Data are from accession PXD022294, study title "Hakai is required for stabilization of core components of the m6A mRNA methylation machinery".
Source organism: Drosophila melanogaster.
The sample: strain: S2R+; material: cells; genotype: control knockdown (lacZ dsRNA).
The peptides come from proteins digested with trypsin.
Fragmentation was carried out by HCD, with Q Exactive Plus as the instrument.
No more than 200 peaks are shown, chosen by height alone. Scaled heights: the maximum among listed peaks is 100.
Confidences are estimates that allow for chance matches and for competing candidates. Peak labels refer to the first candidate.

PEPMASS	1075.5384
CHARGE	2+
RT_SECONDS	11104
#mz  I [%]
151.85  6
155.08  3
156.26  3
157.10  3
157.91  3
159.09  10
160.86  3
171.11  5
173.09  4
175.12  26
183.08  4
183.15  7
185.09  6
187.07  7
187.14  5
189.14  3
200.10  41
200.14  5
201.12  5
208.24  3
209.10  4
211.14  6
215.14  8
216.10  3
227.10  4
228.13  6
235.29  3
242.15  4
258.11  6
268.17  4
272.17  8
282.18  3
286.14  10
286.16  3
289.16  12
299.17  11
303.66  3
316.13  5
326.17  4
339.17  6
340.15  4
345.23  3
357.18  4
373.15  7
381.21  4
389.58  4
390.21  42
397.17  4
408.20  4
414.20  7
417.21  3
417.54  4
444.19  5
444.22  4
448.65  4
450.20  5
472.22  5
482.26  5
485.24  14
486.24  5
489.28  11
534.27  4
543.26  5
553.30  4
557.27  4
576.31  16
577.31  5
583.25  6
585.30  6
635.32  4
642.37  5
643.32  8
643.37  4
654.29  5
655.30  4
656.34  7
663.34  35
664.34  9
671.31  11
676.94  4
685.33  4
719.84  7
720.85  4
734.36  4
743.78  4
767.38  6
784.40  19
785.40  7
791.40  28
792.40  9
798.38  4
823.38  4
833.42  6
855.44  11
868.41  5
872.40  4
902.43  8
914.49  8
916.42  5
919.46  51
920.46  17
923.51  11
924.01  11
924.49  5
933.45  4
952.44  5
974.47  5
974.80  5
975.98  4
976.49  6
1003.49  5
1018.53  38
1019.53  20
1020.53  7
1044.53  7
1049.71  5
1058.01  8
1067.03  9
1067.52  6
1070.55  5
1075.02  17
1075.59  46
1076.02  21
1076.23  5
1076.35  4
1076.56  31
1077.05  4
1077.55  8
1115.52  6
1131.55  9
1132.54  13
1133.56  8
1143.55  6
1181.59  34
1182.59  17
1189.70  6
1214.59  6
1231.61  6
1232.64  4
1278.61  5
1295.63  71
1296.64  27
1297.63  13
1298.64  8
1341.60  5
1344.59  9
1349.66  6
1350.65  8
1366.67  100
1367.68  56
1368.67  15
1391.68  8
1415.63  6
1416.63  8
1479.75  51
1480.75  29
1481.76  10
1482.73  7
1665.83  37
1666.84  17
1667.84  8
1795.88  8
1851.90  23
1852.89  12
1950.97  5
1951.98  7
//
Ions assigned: 175.12: y1, 289.16: y2, 390.21: y3, 489.28: y4, 576.31: y5, 663.34: y6, 791.40: y7, 919.46: y8, 1018.53: y9, 1181.59: y10, 1295.63: y11, 1366.67: y12, 1479.75: y13, 1665.83: y14, 833.42: y14^2, 1851.90: y16, 1950.97: y17, 975.98: y17^2, 200.10: b2, 299.17: b3, 485.24: b5, 671.31: b6, 784.40: b7, 855.44: b8, 1132.54: b10, 1231.61: b11, 902.43: y8-NH3, 1278.61: y11-NH3, 183.08: b2-NH3, 339.17: b4-NH3, 654.29: b6-NH3, 767.38: b7-NH3, 952.44: b9-NH3, 1115.52: b10-NH3, 1214.59: b11-NH3, 643.32: a6, 1067.03: precursor-NH3^2, 157.10: int VG, 187.07: int GE, 200.14: int QV-CO, 201.12: int VT, 216.10: int QS, 228.13: int QV, 286.14: int VGE, 316.13: int EW, 373.15: int GEW, 414.20: int QVGE, 472.22: int VGEW, 486.24: int GEWL, 159.09: imm(W), 664.34: y6+i, 785.40: b7+i, 792.40: y7+i, 920.46: y8+i, 976.49: y17^2+i, 1019.53: y9+i, 1020.53: y9+2i, 1182.59: y10+i, 1296.64: y11+i, 1367.68: y12+i, 1368.67: y12+2i, 1480.75: y13+i, 1481.76: y13+2i, 1666.84: y14+i, 1667.84: y14+2i, 1852.89: y16+i, 1951.98: y17+i
Suggested sequence: AQVGEWLANYVQQSSVTNR, probability 99%
Mods: none
Molecular formula: C93H144N28O31
Explained intensity: 65%
Backbone bonds with an ion: 16 of 18
Observed mass: 2149.062 Da